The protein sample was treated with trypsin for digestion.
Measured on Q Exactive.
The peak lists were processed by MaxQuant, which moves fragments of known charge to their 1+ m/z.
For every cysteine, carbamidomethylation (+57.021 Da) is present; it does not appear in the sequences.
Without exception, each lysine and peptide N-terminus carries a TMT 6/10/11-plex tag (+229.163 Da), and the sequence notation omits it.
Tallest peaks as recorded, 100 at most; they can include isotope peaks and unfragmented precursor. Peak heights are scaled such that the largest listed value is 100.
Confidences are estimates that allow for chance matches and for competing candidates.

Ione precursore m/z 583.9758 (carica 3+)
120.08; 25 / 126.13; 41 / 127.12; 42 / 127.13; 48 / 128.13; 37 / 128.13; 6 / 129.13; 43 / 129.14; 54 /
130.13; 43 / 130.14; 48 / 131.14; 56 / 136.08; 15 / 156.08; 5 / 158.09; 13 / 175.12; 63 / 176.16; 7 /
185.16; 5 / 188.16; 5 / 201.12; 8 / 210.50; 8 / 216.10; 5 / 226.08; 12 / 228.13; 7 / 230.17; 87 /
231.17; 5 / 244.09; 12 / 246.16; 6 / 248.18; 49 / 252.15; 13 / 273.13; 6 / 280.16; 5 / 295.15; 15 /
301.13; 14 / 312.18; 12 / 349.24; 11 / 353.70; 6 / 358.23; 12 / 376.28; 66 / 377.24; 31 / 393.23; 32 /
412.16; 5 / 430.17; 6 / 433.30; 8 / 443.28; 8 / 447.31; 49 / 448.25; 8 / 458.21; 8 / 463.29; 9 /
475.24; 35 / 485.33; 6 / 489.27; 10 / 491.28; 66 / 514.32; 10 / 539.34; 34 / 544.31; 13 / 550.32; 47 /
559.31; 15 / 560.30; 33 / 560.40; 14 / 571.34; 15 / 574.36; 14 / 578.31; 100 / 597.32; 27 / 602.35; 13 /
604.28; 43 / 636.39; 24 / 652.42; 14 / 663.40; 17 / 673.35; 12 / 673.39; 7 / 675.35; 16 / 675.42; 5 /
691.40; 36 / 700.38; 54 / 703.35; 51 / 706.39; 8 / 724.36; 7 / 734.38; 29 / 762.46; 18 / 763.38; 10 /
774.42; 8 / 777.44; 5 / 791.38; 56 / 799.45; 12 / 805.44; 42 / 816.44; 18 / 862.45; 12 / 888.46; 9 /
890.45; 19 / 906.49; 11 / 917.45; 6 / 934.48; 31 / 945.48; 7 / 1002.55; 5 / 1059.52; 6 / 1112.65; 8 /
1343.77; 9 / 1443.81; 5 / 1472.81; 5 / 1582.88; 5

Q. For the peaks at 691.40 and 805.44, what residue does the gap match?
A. Taking the difference yields 114.04, in agreement with asparagine (N), residue mass 114.04.

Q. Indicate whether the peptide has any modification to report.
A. Nope.

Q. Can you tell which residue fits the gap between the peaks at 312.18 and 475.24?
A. That is a gap of 163.06, so it matches tyrosine (Y) (residue mass 163.06).

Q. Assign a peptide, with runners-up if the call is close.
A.
1. FNSLNELVEYHR (secure, 99%)

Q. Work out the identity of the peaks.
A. imm(F) = 120.08 | reporter = 126.13 | reporter = 127.12 | reporter = 127.13 | reporter = 128.13 | reporter = 128.13 | reporter = 129.13 | reporter = 129.14 | reporter = 130.13 | reporter = 130.14 | reporter = 131.14 | imm(Y) = 136.08 | y1-NH3 = 158.09 | y1 = 175.12 | internal SL = 201.12 | internal NE-CO = 216.10 | internal NE-H2O = 226.08 | internal LN = 228.13 | cleaved tag = 230.17 | cleaved tag 13C = 231.17 | internal NE = 244.09 | internal YH-CO = 273.13 | y2-NH3 = 295.15 | internal YH = 301.13 | y2 = 312.18 | a1 = 349.24 | b1 = 377.24 | internal EYH-H2O = 412.16 | internal EYH = 430.17 | y3-NH3 = 458.21 | a2 = 463.29 | y3 = 475.24 | b2 = 491.28 | a3 = 550.32 | b3-H2O = 560.30 | b3 = 578.31 | y4 = 604.28 | a4 = 663.40 | b4-H2O = 673.39 | b4 = 691.40 | y5 = 703.35 | a5 = 777.44 | b5 = 805.44 | y6 = 816.44 | a6 = 906.49 | b6-NH3 = 917.45 | b6 = 934.48 | y7 = 945.48 | y8 = 1059.52